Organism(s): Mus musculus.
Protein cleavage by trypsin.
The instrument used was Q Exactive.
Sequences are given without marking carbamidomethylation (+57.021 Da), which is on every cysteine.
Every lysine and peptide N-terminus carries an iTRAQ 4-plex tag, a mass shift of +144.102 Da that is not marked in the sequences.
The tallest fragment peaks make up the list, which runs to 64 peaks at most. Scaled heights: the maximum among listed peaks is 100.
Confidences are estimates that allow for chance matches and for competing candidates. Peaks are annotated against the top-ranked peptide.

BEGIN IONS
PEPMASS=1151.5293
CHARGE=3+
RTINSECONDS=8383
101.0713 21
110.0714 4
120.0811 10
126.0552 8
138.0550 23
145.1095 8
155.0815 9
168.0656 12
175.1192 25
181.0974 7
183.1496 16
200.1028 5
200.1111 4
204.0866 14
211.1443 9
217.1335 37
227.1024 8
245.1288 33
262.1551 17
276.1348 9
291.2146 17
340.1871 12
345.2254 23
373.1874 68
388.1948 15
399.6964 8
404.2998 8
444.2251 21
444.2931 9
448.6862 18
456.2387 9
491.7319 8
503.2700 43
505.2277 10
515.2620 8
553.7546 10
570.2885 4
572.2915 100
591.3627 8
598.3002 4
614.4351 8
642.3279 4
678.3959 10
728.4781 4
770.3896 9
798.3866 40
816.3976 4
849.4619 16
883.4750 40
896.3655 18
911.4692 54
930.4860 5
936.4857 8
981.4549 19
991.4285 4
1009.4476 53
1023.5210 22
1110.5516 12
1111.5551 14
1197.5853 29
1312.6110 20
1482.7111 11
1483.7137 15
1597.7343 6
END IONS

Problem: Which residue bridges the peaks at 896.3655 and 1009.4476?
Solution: Gap: 113.0821 | Match: leucine or isoleucine (L/I) | Residue mass: 113.0841

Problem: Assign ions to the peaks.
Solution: 175.1192 (y1 +R) | 345.2254 (y3 +GL) | 444.2931 (y4 +V) | 591.3627 (y5 +F) | 678.3959 (y6 +S) | 849.4619 (y8 +GN) | 936.4857 (y9 +S) | 1023.5210 (y10 +S) | 1110.5516 (y11 +S) | 1197.5853 (y12 +S) | 1312.6110 (y13 +D) | 1482.7111 (y15 +GL) | 1597.7343 (y16 +D) | 503.2700 (b3 +RSD) | 896.3655 (b6 +S[+79.9663]PE) | 448.6862 (b6++) | 1009.4476 (b7 +I) | 505.2277 (b7++) | 553.7546 (b8++ +P) | 572.2915 (b4-H3PO4) | 798.3866 (b6-H3PO4) | 399.6964 (b6-H3PO4++) | 911.4692 (b7-H3PO4) | 991.4285 (b7-H2O) | 456.2387 (b7-H3PO4++) | 642.3279 (b10-H3PO4++) | 981.4549 (a7) | 183.1496 (internal IP-CO) | 200.1028 (internal QA) | 211.1443 (internal IP) | 217.1335 (internal PF-CO) | 227.1024 (internal PE) | 245.1288 (internal PF) | 276.1348 (internal FQ) | 340.1871 (internal PEI) | 373.1874 (internal PFQ) | 444.2251 (internal PFQA) | 515.2620 (internal PFQAA) | 101.0713 (imm Q) | 120.0811 (imm F) | 145.1095 (tag ion) | 1111.5551 (y11 isotope) | 1483.7137 (y15 isotope)

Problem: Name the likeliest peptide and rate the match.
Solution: RSDS[+79.9663]PEIPFQAATGSSDGLDSSSSGNSFVGLR
Match confidence: 0.98

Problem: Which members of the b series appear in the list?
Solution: b3, b6, b7 and b8.

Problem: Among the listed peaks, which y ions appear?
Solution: y1, y3, y4, y5, y6, y8, y9, y10, y11, y12, y13, y15 and y16.

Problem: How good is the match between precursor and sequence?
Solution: Expected m/z 1151.5290; deviation +0.3 ppm.

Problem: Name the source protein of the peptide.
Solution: TP53-binding protein 1 (Tp53bp1, P70399), residues 1456 to 1487 (shared; other genes: 1).